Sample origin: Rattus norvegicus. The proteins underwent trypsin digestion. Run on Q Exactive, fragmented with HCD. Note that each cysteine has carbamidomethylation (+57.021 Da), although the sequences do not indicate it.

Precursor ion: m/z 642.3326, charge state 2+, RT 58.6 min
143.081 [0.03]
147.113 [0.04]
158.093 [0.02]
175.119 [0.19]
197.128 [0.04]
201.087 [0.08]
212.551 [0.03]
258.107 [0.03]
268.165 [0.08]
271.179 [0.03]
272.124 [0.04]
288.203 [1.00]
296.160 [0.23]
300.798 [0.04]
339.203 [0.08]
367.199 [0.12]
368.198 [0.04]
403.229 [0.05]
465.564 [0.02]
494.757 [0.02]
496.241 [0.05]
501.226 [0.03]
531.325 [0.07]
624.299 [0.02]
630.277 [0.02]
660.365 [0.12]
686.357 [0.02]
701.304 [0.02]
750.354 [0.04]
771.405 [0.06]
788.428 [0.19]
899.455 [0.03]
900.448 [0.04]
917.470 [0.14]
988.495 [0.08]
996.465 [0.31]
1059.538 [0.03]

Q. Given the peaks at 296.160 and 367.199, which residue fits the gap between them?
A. The gap equals 71.039 and corresponds to alanine (A), which has a residue mass of 71.037.

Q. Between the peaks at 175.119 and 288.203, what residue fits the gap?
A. Observed difference: 113.084. Matching residue: leucine or isoleucine (L/I). Residue mass: 113.084.

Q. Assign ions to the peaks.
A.
  288.203 y2+
  996.465 b9+
  296.160 b3+
  175.119 y1+
  788.428 y6+
  917.470 y7+
  367.199 b4+
  660.365 y5+
  339.203 a4+
  268.165 a3+
  201.087 internal AE
  531.325 y4+
  771.405 y6-NH3+
  496.241 b5+
  403.229 y3+
  272.124 internal AAE
  197.128 a2+
  900.448 y7-NH3+
  258.107 internal EQ
  143.081 internal AA
  899.455 y7-H2O+
  1059.538 y9+
  271.179 y2-NH3+
  158.093 y1-NH3+
  494.757 y8++
  624.299 b6+

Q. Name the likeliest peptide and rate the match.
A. (-17.03)-QLAAEQEKDIR (confidence 99%)

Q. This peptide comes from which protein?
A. Electron transfer flavoprotein-ubiquinone oxidoreductase, mitochondrial (Etfdh, Q6UPE1), residues 88 to 98.

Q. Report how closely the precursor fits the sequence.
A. Against the calculated m/z of 642.3331, the error is -0.8 ppm.

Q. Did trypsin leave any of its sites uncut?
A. The count is 1, after K8.

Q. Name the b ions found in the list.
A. b3, b4, b5, b6 and b9.